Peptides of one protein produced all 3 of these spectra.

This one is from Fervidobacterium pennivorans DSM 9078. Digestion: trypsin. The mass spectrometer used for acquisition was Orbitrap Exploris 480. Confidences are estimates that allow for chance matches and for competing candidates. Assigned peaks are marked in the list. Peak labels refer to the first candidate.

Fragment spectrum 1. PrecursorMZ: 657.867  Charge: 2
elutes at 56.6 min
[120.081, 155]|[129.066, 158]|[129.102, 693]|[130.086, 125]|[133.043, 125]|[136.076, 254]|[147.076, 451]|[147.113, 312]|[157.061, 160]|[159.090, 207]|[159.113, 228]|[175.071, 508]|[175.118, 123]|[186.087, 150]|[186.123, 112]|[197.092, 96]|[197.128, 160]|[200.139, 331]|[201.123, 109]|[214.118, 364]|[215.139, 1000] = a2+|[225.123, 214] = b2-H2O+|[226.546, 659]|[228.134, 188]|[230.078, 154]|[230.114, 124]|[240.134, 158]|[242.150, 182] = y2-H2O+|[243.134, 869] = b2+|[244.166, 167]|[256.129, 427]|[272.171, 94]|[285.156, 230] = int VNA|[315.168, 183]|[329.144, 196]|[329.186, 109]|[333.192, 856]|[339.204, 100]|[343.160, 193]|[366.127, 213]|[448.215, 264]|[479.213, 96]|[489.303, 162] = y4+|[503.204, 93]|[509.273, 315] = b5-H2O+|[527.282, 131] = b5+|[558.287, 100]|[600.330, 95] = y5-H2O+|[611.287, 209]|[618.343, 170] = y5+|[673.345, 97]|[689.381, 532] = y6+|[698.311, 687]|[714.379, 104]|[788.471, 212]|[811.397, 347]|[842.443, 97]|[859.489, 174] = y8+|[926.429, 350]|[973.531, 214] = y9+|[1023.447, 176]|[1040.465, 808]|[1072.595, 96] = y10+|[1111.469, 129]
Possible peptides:
* ELVNAVAEKTQL	firm, 99%

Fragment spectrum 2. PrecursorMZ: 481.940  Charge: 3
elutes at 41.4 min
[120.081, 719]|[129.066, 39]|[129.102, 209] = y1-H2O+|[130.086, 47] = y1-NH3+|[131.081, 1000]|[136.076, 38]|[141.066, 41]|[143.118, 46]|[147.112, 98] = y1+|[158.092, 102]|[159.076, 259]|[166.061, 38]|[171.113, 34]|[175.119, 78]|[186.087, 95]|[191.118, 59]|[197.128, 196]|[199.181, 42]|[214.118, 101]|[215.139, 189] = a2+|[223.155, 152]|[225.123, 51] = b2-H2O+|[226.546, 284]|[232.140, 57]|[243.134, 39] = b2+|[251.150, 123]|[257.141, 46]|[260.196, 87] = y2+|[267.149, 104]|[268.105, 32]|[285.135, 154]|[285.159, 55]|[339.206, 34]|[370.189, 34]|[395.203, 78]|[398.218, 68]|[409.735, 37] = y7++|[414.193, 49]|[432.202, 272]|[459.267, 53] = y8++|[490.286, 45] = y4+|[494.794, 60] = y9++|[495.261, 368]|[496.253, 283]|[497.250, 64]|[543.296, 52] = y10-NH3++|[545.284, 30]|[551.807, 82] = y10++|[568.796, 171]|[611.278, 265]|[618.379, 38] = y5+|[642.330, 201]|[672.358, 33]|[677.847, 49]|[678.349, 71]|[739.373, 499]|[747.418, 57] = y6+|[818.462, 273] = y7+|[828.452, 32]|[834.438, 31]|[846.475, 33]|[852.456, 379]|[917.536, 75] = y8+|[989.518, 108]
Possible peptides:
* ELVNAVAEKTQ[+0.9840]LK	good, 95%

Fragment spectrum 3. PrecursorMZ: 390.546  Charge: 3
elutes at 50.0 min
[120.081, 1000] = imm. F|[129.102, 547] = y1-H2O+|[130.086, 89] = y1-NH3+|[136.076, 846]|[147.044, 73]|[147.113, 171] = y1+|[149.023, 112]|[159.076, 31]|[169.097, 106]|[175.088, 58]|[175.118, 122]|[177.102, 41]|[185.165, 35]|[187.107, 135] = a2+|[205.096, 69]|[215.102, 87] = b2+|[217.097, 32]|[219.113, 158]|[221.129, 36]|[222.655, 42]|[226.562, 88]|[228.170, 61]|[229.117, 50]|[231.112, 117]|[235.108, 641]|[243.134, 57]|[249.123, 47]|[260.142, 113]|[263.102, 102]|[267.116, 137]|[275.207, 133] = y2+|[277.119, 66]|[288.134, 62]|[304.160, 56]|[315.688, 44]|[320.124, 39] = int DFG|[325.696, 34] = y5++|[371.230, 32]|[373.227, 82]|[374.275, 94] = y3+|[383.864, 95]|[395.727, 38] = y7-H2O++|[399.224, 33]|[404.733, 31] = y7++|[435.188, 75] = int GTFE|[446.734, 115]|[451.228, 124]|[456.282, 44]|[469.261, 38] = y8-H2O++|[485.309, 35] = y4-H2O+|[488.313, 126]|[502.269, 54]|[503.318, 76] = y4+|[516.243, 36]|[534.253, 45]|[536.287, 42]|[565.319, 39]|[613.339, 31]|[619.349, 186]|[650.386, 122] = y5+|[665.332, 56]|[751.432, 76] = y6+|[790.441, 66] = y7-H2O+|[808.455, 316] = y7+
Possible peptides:
* VDFGTFEVKK	firm, 99%

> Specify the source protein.
Bacterial nucleoid DNA-binding protein (Ferpe_0009, H9U9H9).

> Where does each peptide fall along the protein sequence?
ELVNAVAEKTQL (5-16), ELVNAVAEKTQLK (5-17), VDFGTFEVKK (45-54).

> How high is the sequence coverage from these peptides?
Together they cover 23 out of 91 residues (25%).